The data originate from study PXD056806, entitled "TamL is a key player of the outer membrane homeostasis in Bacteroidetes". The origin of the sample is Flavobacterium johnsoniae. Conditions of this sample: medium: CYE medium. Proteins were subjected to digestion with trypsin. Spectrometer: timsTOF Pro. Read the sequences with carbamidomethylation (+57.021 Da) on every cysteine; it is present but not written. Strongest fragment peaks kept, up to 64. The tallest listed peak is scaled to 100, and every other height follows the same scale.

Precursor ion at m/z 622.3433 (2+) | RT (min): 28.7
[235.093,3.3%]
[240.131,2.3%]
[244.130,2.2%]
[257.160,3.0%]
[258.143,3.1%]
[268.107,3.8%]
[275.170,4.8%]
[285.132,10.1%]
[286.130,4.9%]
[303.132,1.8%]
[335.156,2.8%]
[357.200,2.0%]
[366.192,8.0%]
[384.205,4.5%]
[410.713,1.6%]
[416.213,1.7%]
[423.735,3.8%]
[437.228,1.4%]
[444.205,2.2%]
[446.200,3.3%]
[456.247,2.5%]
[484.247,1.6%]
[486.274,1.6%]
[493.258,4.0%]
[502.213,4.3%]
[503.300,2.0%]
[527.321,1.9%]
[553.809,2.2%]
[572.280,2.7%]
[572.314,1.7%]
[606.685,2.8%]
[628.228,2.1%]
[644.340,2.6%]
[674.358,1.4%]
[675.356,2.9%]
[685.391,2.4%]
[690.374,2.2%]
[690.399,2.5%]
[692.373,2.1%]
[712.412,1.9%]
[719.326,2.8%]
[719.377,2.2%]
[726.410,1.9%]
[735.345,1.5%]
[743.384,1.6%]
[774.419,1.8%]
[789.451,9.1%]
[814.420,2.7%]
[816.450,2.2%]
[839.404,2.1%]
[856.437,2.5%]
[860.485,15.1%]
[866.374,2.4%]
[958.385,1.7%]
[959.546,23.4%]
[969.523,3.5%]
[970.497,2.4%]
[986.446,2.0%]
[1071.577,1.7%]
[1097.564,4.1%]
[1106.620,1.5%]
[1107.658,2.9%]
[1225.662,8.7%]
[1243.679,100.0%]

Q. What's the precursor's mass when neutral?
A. 1242.672 Da, obtained as 2 × (m/z − 1.00728).

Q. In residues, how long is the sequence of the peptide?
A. It contains 11 residues.

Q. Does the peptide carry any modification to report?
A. No reportable modification.

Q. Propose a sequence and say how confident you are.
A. HFVAVSTNIQK
Certainty: almost certain, 99%

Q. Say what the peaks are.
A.
- 257.160: y2-H2O
- 258.143: y2-NH3
- 275.170: y2
- 285.132: b2
- 303.132: int STN
- 366.192: b3-H2O
- 384.205: b3
- 416.213: int STNI
- 437.228: b4-H2O
- 553.809: y10^2
- 690.374: y6
- 789.451: y7
- 839.404: b8-NH3
- 856.437: b8
- 860.485: y8
- 959.546: y9
- 969.523: b9
- 1097.564: b10
- 1106.620: y10
- 1243.679: parent

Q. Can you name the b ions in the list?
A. b2, b3, b8, b9 and b10.

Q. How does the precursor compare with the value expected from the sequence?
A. The computed m/z is 622.3433; the error is therefore 0.0 ppm.

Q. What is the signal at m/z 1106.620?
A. The annotation at m/z 1106.620 is y10, which stands for the last 10 residues (FVAVSTNIQK), charge 1+.

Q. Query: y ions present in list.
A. y2, y6, y7, y8, y9 and y10.